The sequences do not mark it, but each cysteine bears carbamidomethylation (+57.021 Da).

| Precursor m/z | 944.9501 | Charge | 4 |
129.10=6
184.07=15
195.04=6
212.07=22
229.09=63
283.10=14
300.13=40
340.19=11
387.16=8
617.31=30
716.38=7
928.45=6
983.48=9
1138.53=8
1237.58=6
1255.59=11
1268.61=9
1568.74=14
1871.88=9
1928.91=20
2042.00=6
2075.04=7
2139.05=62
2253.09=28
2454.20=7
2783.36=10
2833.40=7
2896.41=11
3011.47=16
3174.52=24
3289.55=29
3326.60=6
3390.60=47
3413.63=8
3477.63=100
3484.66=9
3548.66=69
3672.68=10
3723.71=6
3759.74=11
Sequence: NNASTDYDLSDKSINPLGGFVHYGEVTNDFVM[+15.9949]LK (prob. 90%)
PTMs: oxidation on M32 | Molecular formula: C166H250N42O57S | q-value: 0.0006 | Protein: Large ribosomal subunit protein uL3 (RPL3, P39023) | Protein positions: 301-334 | Precursor neutral mass: 3775.771 Da
Ion assignments:
983.48,y8
1268.61,y11
1568.74,y13
1871.88,y16
1928.91,y17
2042.00,y18
2139.05,y19
2253.09,y20
2783.36,y25
928.45,y25^3
2896.41,y26
3011.47,y27
3174.52,y28
3289.55,y29
3390.60,y30
3477.63,y31
3548.66,y32
229.09,b2
300.13,b3
387.16,b4
129.10,y1-H2O
3326.60,y30-CH4SO
3413.63,y31-CH4SO
3484.66,y32-CH4SO
212.07,b2-NH3
283.10,b3-NH3

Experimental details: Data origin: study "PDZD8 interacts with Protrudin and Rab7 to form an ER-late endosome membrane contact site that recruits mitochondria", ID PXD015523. The material is from Homo sapiens. Experimental condition: strain: HCT116; material: cells; treatment: DSP crosslinking; extract: immunoprecipitation, on-bead tryptic digest. Digestion enzyme: trypsin. MS instrument: Q Exactive Plus. These are deconvoluted peaks, so an ion of higher charge, the precursor included, can appear at its 1+ m/z.